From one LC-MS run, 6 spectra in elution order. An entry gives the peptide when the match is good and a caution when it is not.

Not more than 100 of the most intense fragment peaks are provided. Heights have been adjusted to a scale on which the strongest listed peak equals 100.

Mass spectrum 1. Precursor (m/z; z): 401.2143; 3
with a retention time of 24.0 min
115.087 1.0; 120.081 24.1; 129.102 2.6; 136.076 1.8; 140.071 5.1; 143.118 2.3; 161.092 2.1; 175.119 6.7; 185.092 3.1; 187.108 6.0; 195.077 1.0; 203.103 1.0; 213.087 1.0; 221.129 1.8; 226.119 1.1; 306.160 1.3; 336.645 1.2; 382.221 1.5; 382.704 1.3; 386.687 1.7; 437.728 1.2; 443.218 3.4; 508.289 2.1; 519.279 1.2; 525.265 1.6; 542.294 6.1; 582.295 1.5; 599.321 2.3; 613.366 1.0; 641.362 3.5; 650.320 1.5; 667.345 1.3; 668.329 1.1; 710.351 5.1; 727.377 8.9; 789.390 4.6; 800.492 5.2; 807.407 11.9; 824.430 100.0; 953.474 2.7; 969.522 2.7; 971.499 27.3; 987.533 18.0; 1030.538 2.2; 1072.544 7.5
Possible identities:
#1 DVLRSPSGSQR (confidence 40%)
#2 SVQLNGQPLVM[Oxidation] (confidence 30%)
More than one peptide fits the precursor and some of the fragments.
Ion assignments (top candidate): 175.119 y1, 187.108 a2, 437.728 y8++, 969.522 y9-H2O, 987.533 y9
Apparently also in the isolation window: ETFPQRHMR (3+), giving 306.160 y2, 443.218 y3, 599.321 y4, 727.377 y5, 824.430 y6, 971.499 y7, 1072.544 y8

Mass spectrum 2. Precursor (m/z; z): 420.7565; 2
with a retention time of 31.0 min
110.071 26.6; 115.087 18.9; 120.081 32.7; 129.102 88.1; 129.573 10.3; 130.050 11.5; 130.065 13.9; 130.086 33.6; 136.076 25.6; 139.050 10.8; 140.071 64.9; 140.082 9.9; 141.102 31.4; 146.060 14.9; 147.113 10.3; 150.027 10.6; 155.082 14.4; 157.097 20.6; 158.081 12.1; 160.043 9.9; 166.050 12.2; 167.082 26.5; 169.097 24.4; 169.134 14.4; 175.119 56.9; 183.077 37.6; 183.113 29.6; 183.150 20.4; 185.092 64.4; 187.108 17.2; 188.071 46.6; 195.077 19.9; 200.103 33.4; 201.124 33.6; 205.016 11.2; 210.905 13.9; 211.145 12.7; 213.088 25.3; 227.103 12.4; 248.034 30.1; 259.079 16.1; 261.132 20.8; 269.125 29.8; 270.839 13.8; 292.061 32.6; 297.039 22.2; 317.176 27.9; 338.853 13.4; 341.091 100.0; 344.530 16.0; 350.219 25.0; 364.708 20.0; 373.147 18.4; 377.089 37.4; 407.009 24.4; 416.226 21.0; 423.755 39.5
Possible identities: unassigned

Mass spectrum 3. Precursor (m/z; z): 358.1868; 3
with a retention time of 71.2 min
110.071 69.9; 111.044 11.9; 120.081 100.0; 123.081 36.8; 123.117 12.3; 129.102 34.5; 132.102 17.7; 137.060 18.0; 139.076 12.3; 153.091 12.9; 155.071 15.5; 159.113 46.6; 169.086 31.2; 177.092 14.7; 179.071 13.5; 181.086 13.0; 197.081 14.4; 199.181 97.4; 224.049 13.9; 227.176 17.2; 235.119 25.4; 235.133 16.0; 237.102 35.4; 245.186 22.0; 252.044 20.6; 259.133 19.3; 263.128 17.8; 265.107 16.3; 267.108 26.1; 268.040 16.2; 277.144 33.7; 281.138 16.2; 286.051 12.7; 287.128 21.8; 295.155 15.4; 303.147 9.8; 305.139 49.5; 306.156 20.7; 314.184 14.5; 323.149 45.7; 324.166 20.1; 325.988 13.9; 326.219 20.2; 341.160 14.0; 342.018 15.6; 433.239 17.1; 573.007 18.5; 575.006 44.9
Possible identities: unknown

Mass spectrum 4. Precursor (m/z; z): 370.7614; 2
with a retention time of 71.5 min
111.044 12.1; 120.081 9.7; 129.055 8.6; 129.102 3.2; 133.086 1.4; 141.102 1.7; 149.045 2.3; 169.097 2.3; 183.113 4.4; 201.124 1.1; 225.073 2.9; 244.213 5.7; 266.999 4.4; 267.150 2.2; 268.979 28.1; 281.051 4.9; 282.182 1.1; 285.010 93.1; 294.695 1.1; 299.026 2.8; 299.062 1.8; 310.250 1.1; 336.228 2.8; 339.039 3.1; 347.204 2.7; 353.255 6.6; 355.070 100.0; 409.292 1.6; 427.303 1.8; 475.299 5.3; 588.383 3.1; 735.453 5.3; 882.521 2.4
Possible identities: no peptide assigned
Some peaks fit a peptide that may have been co-isolated: EVFFLKATR (3+), giving 347.204 y3, 475.299 y4, 588.383 y5, 735.453 y6, 882.521 y7

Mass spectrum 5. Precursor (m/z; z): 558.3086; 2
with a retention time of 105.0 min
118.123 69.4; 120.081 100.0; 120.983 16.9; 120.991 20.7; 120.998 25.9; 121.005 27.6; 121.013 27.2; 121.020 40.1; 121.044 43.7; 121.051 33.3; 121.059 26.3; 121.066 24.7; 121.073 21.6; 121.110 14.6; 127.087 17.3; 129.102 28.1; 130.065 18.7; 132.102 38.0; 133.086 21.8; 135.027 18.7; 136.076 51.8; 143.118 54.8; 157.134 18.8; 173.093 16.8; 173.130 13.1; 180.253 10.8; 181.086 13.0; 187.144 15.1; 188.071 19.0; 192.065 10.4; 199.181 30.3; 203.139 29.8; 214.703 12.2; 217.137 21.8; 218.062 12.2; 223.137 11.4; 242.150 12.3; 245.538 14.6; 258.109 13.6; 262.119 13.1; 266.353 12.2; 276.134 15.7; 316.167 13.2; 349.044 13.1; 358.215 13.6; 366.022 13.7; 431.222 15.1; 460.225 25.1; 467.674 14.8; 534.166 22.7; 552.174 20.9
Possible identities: not identified

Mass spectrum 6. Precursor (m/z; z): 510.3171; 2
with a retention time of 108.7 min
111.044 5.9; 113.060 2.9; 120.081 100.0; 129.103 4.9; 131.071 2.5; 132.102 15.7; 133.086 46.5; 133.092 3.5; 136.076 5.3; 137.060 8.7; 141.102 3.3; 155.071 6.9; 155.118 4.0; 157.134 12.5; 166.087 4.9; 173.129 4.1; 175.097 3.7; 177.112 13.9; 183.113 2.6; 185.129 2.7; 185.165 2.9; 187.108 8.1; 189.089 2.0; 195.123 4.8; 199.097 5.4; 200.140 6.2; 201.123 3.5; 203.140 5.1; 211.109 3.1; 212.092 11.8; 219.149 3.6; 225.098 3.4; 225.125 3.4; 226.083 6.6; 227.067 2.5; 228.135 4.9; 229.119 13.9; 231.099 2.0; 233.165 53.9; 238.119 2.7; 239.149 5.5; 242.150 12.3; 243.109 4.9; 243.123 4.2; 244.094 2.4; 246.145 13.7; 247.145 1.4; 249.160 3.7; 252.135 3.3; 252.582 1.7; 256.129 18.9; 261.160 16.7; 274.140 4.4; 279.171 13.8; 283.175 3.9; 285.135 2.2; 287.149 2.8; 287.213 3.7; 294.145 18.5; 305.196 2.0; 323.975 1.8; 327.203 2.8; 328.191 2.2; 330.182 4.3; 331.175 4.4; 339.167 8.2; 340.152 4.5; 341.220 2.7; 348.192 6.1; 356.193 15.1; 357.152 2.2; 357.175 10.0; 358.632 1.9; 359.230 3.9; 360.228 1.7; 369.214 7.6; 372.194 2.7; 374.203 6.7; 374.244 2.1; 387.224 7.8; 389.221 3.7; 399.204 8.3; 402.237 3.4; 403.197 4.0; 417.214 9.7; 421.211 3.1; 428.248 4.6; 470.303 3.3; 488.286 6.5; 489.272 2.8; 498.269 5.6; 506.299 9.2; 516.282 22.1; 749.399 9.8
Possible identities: unidentified

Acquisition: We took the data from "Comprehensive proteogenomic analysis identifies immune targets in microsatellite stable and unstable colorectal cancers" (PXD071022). organism=Homo sapiens. Sample conditions: material: primary tumor tissue (colon); clinical group: colorectal adenocarcinoma; extract: HLA class I peptides (W6/32 immunoprecipitation). Enzyme: none (no digestion step). MS/MS acquired on Orbitrap Ascend.